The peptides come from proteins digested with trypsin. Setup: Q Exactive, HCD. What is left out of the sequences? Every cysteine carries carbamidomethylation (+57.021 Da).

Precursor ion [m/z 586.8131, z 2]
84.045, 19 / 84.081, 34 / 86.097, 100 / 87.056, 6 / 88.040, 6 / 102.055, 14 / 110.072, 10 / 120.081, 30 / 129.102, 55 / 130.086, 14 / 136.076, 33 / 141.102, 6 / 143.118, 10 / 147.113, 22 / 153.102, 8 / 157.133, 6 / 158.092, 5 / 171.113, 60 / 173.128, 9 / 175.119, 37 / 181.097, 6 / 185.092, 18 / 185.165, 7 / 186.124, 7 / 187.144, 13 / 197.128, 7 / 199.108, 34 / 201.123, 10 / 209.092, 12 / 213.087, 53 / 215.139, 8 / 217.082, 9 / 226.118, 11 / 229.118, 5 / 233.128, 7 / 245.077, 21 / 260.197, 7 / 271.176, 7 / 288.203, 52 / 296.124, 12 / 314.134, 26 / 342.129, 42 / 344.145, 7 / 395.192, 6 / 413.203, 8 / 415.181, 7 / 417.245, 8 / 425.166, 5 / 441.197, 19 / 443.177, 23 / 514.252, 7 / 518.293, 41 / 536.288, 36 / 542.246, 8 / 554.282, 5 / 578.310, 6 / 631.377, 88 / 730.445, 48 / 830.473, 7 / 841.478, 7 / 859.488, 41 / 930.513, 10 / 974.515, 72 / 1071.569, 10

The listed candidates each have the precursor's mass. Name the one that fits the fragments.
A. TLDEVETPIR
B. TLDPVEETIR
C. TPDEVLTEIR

C - TPDEVLTEIR. Matches among the b and y ions: 5 for A, 6 for B and 14 for C.

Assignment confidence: near certain
Annotated peaks: 175.119 (y1), 288.203 (y2), 417.245 (y3), 518.293 (y4), 631.377 (y5), 730.445 (y6), 859.488 (y7), 974.515 (y8), 1071.569 (y9), 536.288 (y9++), 199.108 (b2), 314.134 (b3), 443.177 (b4), 542.246 (b5), 158.092 (y1-NH3), 271.176 (y2-NH3), 841.478 (y7-H2O), 181.097 (b2-H2O), 296.124 (b3-H2O), 425.166 (b4-H2O), 171.113 (a2), 415.181 (a4), 514.252 (a5), 185.092 (internal PD-CO), 187.144 (internal LT-CO), 197.128 (internal LT-H2O), 201.123 (internal EV-CO), 213.087 (internal PD), 215.139 (internal LT), 217.082 (internal DE-CO), 229.118 (internal EV), 245.077 (internal DE), 342.129 (internal PDE), 344.145 (internal DEV), 441.197 (internal PDEV), 554.282 (internal PDEVL), 84.045 (imm(E-H2O)), 86.097 (imm(L/I)), 88.040 (imm(D)), 102.055 (imm(E))